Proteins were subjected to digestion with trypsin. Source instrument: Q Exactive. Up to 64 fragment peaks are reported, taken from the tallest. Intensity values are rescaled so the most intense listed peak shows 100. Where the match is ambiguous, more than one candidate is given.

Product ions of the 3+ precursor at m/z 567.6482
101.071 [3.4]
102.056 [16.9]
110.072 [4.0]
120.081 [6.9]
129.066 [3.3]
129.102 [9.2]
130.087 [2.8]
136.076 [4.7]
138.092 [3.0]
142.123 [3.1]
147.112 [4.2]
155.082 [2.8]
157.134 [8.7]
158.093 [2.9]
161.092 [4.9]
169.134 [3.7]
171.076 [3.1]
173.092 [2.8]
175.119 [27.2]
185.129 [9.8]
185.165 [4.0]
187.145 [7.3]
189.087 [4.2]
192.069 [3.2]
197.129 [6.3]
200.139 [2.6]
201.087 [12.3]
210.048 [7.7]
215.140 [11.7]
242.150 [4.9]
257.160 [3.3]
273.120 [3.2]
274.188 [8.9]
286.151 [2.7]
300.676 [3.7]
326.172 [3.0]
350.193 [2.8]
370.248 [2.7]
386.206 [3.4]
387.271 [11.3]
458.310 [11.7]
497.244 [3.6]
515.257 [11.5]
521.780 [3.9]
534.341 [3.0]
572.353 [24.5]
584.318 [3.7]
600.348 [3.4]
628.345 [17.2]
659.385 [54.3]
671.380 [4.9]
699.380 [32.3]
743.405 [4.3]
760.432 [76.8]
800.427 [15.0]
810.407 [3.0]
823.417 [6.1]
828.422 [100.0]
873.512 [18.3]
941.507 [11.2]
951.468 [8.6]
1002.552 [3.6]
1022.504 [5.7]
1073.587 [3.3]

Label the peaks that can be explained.
imm. Q = 101.071, a1 = 102.056, int(LA-CO) = 157.134, y1-NH3 = 158.093, int(TS-CO) = 161.092, int(TS-H2O) = 171.076, int(AE-CO) = 173.092, y1 = 175.119, int(LA) = 185.129, int(TL-CO) = 187.145, int(TS) = 189.087, int(TL-H2O) = 197.129, int(AE) = 201.087, int(TL) = 215.140, y2-NH3 = 257.160, int(SNA) = 273.120, y2 = 274.188, b2 = 286.151, b6^2+ = 350.193, y3-NH3 = 370.248, int(SNAL) = 386.206, y3 = 387.271, y4 = 458.310, b4-H2O = 497.244, b4 = 515.257, b9^2+ = 521.780, y5 = 572.353, a5 = 600.348, b5 = 628.345, y6 = 659.385, a6 = 671.380, b6 = 699.380, y7-NH3 = 743.405, y7 = 760.432, a7 = 800.427, b7-H2O = 810.407, b7 = 828.422, y8 = 873.512, b8 = 941.507, y9 = 1002.552, y10 = 1073.587

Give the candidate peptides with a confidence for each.
ERQTLAEITSNALVR
P(correct): 99%
Also possible: n/a

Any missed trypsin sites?
1 found, after R2.

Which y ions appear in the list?
y1, y2, y3, y4, y5, y6, y7, y8, y9 and y10.

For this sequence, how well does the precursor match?
The computed m/z is 567.6478; the error is therefore +0.6 ppm.

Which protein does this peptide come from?
UDP-N-acetylglucosamine 2-epimerase (mnaA, P39131), residues 66 to 80.